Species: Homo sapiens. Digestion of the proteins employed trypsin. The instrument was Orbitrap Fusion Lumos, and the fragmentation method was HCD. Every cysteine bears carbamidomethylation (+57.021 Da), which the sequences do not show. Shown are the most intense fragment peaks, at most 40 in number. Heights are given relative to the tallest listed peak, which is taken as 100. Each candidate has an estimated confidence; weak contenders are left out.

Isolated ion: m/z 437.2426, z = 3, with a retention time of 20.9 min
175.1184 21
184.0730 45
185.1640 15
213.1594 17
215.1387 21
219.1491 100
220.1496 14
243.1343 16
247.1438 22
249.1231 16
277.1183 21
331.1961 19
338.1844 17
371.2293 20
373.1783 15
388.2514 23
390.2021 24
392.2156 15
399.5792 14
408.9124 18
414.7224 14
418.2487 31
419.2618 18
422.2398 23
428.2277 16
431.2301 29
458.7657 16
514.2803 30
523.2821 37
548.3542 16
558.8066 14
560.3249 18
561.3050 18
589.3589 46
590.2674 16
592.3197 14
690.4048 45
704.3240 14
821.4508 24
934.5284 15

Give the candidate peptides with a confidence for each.
  VFELMTSLHTK(+4) (near certain)

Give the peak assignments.
* 589.3589 = y5
* 690.4048 = y6
* 821.4508 = y7
* 934.5284 = y8
* 247.1438 = b2
* 371.2293 = y3-18
* 458.7657 = y8-18^2
* 523.2821 = y9-18^2
* 219.1491 = a2
* 390.2021 = internal-FEL